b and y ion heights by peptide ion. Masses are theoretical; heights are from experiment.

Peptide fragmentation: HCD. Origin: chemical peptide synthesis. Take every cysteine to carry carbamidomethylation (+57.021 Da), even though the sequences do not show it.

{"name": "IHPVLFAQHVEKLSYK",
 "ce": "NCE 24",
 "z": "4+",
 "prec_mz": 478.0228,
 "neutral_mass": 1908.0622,
 "mz": [1003.557, 866.498, 781.440, 767.430, 731.906, 707.424, 675.364, 601.830, 599.333, 566.311, 560.355, 553.647, 522.293, 510.292, 502.282, 450.579, 447.271, 397.208, 251.150, 147.113],
 "y": [12, 12, 100, 50, 312, 12, 312, 275, 38, 100, 125, 1000, 100, 12, 50, 62, 125, 38, 500, 38],
 "assignment": ["y8+", "y7+", "y13++", "y6+", "y12++", "b6+", "y11++", "y10++", "y15+++", "y9++", "b5+", "y14+++", "b9++", "y4+", "y8++", "y11+++", "b4+", "y3+", "b2+", "y1+"]}

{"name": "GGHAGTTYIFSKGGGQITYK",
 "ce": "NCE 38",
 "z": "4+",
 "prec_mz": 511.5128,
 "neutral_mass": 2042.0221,
 "mz": [1038.558, 951.526, 823.431, 766.409, 745.326, 709.388, 649.859, 593.317, 582.263, 524.308, 519.783, 481.215, 476.267, 412.219, 411.224, 380.168, 323.146, 310.176, 252.109, 147.113],
 "y": [160, 130, 1000, 150, 290, 30, 90, 250, 260, 130, 320, 140, 310, 90, 380, 180, 310, 360, 410, 430],
 "assignment": ["y10+", "y9+", "y8+", "y7+", "b8+", "y6+", "y12++", "y11++", "b7+", "y4+", "y10++", "b6+", "y9++", "y8++", "y3+", "b5+", "b4+", "y2+", "b3+", "y1+"]}

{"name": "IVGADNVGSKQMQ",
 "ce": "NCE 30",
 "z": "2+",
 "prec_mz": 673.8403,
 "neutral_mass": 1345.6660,
 "mz": [1200.604, 1134.521, 1069.564, 1006.462, 891.435, 777.392, 678.324, 669.357, 617.298, 600.806, 534.270, 456.245, 278.117, 270.181, 213.160, 147.076],
 "y": [133, 700, 100, 200, 167, 200, 867, 100, 167, 233, 100, 100, 300, 233, 500, 1000],
 "assignment": ["b12+", "y11+", "b11+", "y9+", "y8+", "y7+", "y6+", "b7+", "y12++", "b12++", "y4+", "b5+", "y2+", "b3+", "b2+", "y1+"]}

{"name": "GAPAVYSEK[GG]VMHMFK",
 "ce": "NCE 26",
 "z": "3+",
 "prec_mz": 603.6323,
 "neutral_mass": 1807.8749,
 "mz": [840.915, 792.390, 756.871, 707.336, 693.321, 625.805, 562.281, 297.156, 147.113, 129.066],
 "y": [1000, 579, 579, 526, 105, 158, 53, 53, 53, 105],
 "assignment": ["y13++", "y6+", "y11++", "y10++", "y5+", "y9++", "y4+", "b4+", "y1+", "b2+"]}